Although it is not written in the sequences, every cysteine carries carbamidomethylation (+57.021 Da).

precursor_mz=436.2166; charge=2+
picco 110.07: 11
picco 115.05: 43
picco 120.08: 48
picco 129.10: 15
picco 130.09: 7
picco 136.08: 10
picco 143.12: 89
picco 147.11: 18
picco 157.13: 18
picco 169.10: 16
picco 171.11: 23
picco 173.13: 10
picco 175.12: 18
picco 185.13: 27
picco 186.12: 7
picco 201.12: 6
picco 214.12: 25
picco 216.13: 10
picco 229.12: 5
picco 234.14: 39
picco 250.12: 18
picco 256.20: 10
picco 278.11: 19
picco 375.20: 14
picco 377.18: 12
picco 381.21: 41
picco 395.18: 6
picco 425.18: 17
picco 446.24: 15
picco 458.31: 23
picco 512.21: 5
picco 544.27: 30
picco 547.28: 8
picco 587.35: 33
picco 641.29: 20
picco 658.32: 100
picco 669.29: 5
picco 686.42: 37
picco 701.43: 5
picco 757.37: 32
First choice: [Carbamyl]-AVNYFSK (99%)
PTMs: carbamylation on the N-terminus | Elemental formula: C40H58N10O12 | Monoisotopic mass: 870.4236 Da | Neutral mass: 870.419 Da | Residues whose order the peaks leave open: none
Fragment ions:
658.32 y_5
120.08 Imm-F
115.05 b_1
381.21 y_3
234.14 y_2
544.27 y_4
214.12 b_2
641.29 y_5-17
278.11 internal NY
147.11 y_1
250.12 internal NY-28
425.18 internal NYF
129.10 y_1-18
377.18 internal VNY
136.08 Imm-Y
216.13 y_2-18
186.12 a_2
130.09 y_1-17
512.21 internal NYFS

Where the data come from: In terms of species, the sample is from Homo sapiens. The sample: material: cell line; strain: 59M. The protein sample was treated with trypsin for digestion. Peptide fragmentation: HCD.